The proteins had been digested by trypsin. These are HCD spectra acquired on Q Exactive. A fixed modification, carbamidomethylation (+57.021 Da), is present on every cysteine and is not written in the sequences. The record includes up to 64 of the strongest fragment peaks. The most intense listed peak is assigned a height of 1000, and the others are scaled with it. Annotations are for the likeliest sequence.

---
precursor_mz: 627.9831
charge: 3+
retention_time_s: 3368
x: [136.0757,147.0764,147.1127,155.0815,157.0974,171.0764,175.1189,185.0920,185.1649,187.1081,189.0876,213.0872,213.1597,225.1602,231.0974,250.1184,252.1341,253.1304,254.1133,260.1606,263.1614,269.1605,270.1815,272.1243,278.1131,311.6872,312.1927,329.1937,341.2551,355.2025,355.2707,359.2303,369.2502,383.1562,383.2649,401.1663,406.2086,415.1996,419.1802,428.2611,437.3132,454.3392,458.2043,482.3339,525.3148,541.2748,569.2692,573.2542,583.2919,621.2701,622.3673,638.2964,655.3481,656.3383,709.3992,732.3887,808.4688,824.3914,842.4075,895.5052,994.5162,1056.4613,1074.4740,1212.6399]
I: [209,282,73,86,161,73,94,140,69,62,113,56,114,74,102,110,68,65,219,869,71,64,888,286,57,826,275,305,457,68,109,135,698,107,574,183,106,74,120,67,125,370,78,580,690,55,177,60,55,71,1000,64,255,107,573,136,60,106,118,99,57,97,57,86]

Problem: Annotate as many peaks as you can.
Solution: {"y1 +R": 175.1189, "y3 +PG": 329.1937, "y4 +V": 428.2611, "y5 +P": 525.3148, "y5²⁺": 263.1614, "y6 +P": 622.3673, "y6²⁺": 311.6872, "y7 +S": 709.3992, "y7²⁺": 355.2025, "y8 +V": 808.4688, "y9 +S": 895.5052, "y12 +PGY": 1212.6399, "y13²⁺ +P": 655.3481, "y15²⁺ +PG": 732.3887, "b2 +ST": 189.0876, "b4 +TE": 419.1802, "b6 +PG": 573.2542, "b11": 1074.4740, "b2-H2O": 171.0764, "b3-H2O": 272.1243, "b4-H2O": 401.1663, "b11-H2O": 1056.4613, "int(PG)": 155.0815, "int(SP-CO)": 157.0974, "int(SP)": 185.0920, "int(SV)": 187.1081, "int(TE-H2O)": 213.0872, "int(TE)": 231.0974, "int(PGP)": 252.1341, "int(PGPPG)": 406.2086, "int(PPGY)": 415.1996, "int(PGPPGY)": 569.2692, "imm Y": 136.0757}

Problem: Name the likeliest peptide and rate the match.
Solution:
1) STTEPGPPGYSVSPPVPGR: 99%

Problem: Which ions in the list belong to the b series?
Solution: b2, b4, b6 and b11.

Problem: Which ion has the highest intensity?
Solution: m/z 622.3673 is identified as y6, representing the last 6 residues (PPVPGR), charge 1+.

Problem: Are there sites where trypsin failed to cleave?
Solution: Zero missed sites.